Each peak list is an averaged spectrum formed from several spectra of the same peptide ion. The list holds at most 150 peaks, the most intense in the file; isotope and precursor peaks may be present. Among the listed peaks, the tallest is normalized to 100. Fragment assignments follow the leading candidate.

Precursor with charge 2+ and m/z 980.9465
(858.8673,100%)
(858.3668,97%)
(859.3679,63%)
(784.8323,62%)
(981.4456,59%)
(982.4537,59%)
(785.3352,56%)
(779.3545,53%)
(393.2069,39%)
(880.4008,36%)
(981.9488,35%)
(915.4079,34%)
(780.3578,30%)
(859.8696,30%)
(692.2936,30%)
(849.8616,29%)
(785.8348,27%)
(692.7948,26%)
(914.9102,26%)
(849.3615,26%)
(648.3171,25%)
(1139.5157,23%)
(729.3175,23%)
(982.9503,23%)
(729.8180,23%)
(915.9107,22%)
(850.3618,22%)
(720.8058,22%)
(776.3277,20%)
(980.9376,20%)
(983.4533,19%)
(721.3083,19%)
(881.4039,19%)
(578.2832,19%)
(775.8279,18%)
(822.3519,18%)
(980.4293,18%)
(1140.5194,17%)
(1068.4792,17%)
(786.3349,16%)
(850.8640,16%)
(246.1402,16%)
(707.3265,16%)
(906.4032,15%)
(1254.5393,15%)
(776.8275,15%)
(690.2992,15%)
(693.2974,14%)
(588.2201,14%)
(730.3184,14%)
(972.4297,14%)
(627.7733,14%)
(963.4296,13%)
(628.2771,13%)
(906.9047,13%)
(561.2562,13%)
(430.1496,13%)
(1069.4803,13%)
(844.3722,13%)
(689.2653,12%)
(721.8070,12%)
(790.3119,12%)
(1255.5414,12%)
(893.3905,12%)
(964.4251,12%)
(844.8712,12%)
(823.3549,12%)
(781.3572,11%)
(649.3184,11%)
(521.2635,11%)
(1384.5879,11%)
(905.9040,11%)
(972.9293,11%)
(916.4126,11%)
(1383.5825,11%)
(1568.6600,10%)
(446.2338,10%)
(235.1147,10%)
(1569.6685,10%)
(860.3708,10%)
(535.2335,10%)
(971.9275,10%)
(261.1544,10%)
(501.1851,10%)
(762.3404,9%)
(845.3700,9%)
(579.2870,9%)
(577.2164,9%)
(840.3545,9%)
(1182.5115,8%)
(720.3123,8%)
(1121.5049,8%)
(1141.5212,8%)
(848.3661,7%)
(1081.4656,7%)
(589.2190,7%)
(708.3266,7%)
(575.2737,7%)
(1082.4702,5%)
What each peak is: {"246.1402": "y2 +LN", "393.2069": "y3 +F", "521.2635": "y4 +Q", "578.2832": "y5 +G", "707.3265": "y6 +E", "822.3519": "y7 +D", "893.3905": "y8 +A", "1081.4656": "y10 +TS", "1182.5115": "y11 +T", "235.1147": "b2 +HP", "535.2335": "b4 +WN", "648.3171": "b5 +L", "779.3545": "b6 +M", "880.4008": "b7 +T", "1068.4792": "b9 +TS", "1139.5157": "b10 +A", "1254.5393": "b11 +D", "627.7733": "b11++", "1383.5825": "b12 +E", "692.2936": "b12++", "720.8058": "b13++ +G", "1568.6600": "b14 +Q", "784.8323": "b14++", "858.3668": "b15++ +F", "914.9102": "b16++ +L", "561.2562": "y5-NH3", "690.2992": "y6-NH3", "963.4296": "b8-H2O", "1121.5049": "b10-H2O", "775.8279": "b14-H2O++", "849.3615": "b15-H2O++", "905.9040": "b16-H2O++", "971.9275": "prec-H2O++", "980.9376": "prec++", "261.1544": "int. FL", "430.1496": "int. DEGQ", "446.2338": "int. GQFL", "579.2870": "y5 isotope", "628.2771": "b11++ isotope", "649.3184": "b5 isotope", "692.7948": "b12++ isotope", "693.2974": "b12++ 2nd isotope", "708.3266": "y6 isotope", "721.3083": "b13++ isotope", "721.8070": "b13++ 2nd isotope", "776.3277": "b14-H2O++ isotope", "776.8275": "b14-H2O++ 2nd isotope", "780.3578": "b6 isotope", "781.3572": "b6 2nd isotope", "785.3352": "b14++ isotope", "785.8348": "b14++ 2nd isotope", "786.3349": "b14++ 3rd isotope", "823.3549": "y7 isotope", "849.8616": "b15-H2O++ isotope", "850.3618": "b15-H2O++ 2nd isotope", "850.8640": "b15-H2O++ 3rd isotope", "858.8673": "b15++ isotope", "859.3679": "b15++ 2nd isotope", "859.8696": "b15++ 3rd isotope", "881.4039": "b7 isotope", "906.4032": "b16-H2O++ isotope", "906.9047": "b16-H2O++ 2nd isotope", "915.4079": "b16++ isotope", "915.9107": "b16++ 2nd isotope", "916.4126": "b16++ 3rd isotope", "964.4251": "b8-H2O isotope", "972.4297": "prec-H2O++ isotope", "972.9293": "prec-H2O++ 2nd isotope", "1069.4803": "b9 isotope", "1082.4702": "y10 isotope", "1140.5194": "b10 isotope", "1141.5212": "b10 2nd isotope", "1255.5414": "b11 isotope", "1384.5879": "b12 isotope", "1569.6685": "b14 isotope"}
Candidate: HPWNLMTTSADEGQFLN [almost certain]
Theoretical neutral mass: 1959.8785 Da | Explained intensity: 79% | Bond coverage: 13 of 16 | Order not shown by the fragments: H1-P2, W3-N4, T8-S9

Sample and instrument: Source species: Zea mays. MS/MS fragmentation: CID.